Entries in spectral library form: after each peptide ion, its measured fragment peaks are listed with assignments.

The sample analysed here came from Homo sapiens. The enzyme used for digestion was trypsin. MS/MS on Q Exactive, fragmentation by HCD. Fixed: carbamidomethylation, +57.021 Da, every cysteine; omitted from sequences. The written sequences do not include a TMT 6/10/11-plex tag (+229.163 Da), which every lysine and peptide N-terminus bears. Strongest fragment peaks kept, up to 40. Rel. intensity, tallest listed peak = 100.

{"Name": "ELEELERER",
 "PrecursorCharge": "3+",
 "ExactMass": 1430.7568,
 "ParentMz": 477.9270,
 "m_z": [175.119, 194.100, 212.110, 215.139, 230.170, 230.635, 243.134, 248.181, 287.135, 304.162, 331.218, 351.699, 359.213, 365.239, 376.276, 377.251, 391.247, 416.220, 420.785, 433.792, 443.236, 444.302, 456.302, 456.637, 459.283, 468.284, 472.297, 473.329, 517.818, 529.274, 537.282, 572.279, 601.339, 637.825, 638.330, 685.363, 702.387, 730.381, 814.406, 866.577],
 "h": [29, 9, 7, 8, 47, 4, 6, 100, 4, 7, 9, 24, 25, 4, 19, 6, 4, 8, 8, 6, 11, 6, 16, 20, 40, 16, 24, 23, 5, 4, 9, 23, 29, 7, 14, 13, 8, 19, 6, 6],
 "label": ["y1", "", "", "int. LE-CO", "intact tag", "y3^2+", "int. LE", "", "y2-NH3", "y2", "a1", "y5^2+", "b1", "", "", "", "", "y6^2+", "", "", "y3-NH3", "a2", "", "", "", "", "b2", "", "", "", "y8^2+", "y4-NH3", "b3", "", "", "y5-NH3", "y5", "b4", "y6-NH3", ""]}
Certainty: almost certain, 99%

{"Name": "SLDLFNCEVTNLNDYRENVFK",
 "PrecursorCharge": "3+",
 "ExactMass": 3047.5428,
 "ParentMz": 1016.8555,
 "m_z": [120.081, 176.160, 188.160, 230.170, 289.208, 290.081, 317.203, 376.276, 402.292, 430.287, 473.329, 523.345, 545.314, 592.836, 622.414, 658.398, 736.457, 777.473, 805.468, 865.500, 919.510, 920.994, 921.498, 1011.185, 1011.518, 1026.540, 1027.539, 1030.548, 1066.033, 1079.543, 1123.054, 1184.664, 1196.587, 1208.584, 1252.628, 1253.130, 1307.652, 1437.713, 1446.222, 1742.913],
 "h": [8, 5, 6, 59, 11, 4, 29, 24, 9, 12, 4, 24, 100, 58, 7, 34, 9, 6, 23, 9, 14, 4, 7, 7, 13, 6, 12, 7, 5, 5, 6, 13, 6, 13, 4, 10, 6, 5, 8, 5],
 "label": ["immonium F", "", "", "intact tag", "a1", "int. CE", "b1", "y1", "a2", "b2", "", "y2", "b3", "y7^2+", "y3", "b4", "y4", "a5", "b5", "y5", "b6", "y13^2+", "y13^2+ 13C", "parent-NH3^3+", "parent-NH3^3+ 13C", "", "", "", "", "b7", "", "y7", "", "b8", "y18^2+", "y18^2+ 13C", "b9", "", "", ""]}
Certainty: almost certain, 99%